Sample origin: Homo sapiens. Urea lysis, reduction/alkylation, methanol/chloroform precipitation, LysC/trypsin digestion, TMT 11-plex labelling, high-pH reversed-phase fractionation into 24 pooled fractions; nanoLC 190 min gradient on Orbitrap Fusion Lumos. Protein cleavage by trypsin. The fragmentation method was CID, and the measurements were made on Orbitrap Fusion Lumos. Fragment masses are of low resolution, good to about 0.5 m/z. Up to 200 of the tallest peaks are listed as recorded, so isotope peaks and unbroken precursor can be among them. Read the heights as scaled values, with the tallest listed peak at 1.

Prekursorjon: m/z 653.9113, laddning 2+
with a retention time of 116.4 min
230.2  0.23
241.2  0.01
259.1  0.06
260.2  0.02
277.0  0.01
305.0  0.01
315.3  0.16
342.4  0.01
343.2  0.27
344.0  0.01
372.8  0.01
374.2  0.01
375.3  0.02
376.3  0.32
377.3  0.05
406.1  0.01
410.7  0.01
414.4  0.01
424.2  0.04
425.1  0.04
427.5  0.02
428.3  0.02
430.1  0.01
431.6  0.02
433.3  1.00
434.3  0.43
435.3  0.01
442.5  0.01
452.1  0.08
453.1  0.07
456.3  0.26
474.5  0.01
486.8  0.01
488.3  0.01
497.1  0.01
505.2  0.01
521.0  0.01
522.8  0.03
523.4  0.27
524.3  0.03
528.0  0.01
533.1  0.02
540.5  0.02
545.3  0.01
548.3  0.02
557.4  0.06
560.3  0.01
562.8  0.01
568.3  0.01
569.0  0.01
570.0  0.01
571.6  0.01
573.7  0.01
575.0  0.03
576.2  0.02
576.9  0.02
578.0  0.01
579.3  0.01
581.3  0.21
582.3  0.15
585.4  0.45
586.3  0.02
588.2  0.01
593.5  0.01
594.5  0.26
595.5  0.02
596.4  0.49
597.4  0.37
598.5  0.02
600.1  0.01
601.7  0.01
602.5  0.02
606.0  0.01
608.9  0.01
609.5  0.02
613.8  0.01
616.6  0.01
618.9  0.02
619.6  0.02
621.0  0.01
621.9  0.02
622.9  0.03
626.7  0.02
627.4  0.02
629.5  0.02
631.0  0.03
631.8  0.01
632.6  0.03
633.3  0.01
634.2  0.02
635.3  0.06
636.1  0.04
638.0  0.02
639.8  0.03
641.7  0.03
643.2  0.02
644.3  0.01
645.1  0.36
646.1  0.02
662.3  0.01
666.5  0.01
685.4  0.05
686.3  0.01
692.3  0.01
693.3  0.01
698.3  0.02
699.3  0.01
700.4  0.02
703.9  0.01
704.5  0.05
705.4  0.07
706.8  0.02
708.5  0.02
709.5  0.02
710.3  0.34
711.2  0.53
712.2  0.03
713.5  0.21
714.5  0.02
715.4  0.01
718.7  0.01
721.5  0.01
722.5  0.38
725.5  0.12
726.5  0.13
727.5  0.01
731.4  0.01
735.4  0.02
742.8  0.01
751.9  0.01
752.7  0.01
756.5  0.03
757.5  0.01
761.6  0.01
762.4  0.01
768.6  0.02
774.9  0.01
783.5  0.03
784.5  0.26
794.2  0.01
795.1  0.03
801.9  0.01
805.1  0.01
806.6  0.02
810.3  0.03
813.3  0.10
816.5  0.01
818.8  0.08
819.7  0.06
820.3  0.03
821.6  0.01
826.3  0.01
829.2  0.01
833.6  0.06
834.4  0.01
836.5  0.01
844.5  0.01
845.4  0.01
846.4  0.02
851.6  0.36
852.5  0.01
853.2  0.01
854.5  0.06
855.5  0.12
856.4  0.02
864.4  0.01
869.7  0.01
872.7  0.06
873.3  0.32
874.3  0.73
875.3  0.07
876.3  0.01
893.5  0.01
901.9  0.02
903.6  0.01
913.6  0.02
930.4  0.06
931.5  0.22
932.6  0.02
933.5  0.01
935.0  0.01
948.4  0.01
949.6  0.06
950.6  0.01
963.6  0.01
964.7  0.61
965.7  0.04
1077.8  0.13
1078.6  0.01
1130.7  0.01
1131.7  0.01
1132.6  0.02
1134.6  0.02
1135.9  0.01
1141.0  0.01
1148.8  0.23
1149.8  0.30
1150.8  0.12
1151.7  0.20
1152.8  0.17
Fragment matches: 315.3 a1, 343.2 b1, 376.3 y1, 377.3 y1+i, 428.3 a2, 456.3 b2, 523.4 y2, 524.3 y2+i, 557.4 a3, 585.4 b3, 586.3 b3+i, 594.5 y3, 595.5 y3+i, 645.1 p-18^2, 704.5 y4-18, 705.4 y4-17, 713.5 b4, 714.5 b4+i, 722.5 y4, 756.5 a5, 784.5 b5, 851.6 y5, 852.5 y5+i, 913.6 b6-18, 931.5 b6, 932.6 b6+i, 964.7 y6, 965.7 y6+i
Best hit: (+229.16)-ILEQAFK(+229.16)
Conf.: confident, 99%
PTMs: a TMT 6/10/11-plex tag on the N-terminus and a TMT 6/10/11-plex tag on K7; Molecular formula: C56[13C]8H105N11[15N]2O15; Calculated monoisotopic mass: 1305.8062 Da; Backbone bonds with an ion: 6 of 6; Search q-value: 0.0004; Protein match: Proline and serine-rich protein 1 (PROSER1, Q86XN7); Species: Homo sapiens; Precursor neutral mass: 1305.808 Da; Order taken from the database: none